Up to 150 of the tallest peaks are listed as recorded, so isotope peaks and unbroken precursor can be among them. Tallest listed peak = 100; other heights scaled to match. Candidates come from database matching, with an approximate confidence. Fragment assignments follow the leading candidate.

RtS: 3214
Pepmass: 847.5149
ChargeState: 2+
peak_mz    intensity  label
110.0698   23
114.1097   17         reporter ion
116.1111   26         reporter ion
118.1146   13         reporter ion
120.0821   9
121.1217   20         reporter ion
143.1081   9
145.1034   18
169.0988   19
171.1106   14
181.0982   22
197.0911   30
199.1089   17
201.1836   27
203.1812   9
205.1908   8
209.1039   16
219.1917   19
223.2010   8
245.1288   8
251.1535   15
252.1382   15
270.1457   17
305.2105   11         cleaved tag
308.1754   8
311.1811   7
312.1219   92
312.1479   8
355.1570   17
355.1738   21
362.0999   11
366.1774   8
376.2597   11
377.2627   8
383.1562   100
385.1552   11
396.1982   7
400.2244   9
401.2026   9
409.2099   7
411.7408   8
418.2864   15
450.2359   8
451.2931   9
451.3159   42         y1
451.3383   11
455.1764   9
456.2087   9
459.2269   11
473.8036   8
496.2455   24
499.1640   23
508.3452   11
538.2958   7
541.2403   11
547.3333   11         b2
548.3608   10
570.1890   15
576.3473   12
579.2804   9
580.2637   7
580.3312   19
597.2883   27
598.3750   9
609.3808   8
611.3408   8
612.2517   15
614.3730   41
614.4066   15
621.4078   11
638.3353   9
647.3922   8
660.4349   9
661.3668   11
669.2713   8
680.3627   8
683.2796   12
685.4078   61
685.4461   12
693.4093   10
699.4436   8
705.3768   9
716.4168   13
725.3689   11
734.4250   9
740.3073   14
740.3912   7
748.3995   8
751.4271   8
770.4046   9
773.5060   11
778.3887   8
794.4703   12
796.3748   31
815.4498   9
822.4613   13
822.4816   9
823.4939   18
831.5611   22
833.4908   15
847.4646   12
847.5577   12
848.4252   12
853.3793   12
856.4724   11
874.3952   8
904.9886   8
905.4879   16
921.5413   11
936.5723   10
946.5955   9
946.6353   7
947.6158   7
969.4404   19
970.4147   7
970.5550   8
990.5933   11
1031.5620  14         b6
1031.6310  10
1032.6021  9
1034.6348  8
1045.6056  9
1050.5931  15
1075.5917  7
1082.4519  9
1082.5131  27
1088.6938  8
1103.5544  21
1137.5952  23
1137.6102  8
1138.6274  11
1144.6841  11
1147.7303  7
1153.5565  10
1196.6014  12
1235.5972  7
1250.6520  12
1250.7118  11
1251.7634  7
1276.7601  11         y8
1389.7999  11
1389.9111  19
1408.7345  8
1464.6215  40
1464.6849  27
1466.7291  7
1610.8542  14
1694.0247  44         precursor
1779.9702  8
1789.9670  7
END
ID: [+304.2054]-LENLEQVLK[+304.2054], probability 35%; else [+304.2054]-LEILEELVK[+304.2054], probability 25%
The evidence is split between these peptides.

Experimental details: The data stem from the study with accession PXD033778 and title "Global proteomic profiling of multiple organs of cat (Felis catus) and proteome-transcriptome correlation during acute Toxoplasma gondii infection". Sample species: Felis catus. The sample: time: 7 days post-infection. Proteolysis: trypsin. Analysis was carried out on TripleTOF 5600.